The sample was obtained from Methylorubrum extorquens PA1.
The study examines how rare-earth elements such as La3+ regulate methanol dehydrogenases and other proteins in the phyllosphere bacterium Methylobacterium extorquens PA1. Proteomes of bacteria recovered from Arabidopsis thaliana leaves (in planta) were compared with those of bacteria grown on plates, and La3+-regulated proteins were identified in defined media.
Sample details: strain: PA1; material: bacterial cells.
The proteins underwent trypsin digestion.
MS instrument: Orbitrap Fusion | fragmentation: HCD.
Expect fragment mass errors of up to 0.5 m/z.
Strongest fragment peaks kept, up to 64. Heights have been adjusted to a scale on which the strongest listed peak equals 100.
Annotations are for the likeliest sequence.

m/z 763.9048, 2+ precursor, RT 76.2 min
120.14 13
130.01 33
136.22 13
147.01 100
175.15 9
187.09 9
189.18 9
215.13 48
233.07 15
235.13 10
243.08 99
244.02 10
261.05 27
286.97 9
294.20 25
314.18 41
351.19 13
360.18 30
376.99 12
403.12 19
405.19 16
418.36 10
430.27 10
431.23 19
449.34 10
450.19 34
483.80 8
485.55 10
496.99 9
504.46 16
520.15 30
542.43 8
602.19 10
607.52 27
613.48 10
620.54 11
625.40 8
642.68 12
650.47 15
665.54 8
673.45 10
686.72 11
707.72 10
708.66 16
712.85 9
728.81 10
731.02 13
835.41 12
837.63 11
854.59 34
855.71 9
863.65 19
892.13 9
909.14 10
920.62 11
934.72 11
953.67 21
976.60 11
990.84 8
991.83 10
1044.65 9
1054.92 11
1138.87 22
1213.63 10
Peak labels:
* 120.14 = Imm-F
* 130.01 = y1-NH3
* 136.22 = Imm-Y
* 147.01 = y1
* 215.13 = a2
* 243.08 = b2
* 294.20 = y2
* 314.18 = b3
* 351.19 = y3
* 450.19 = y4
* 607.52 = y11 2+
* 620.54 = y6
* 673.45 = b6
* 854.59 = y8
* 855.71 = y8 13C
* 953.67 = y9
* 1213.63 = y11
Interpretation: LEAPYVPHAVVGFQ
Conf.: 0.99
Close rivals: none found
Elemental formula: C73H107N17O19 | Calculated mass: 1525.7929 Da | Cleavages seen: 9 of 13 | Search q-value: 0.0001 | Neutral mass: 1525.795 Da | Residues whose order the peaks leave open: L1-E2, P4-Y5, P7-H8, A9-V10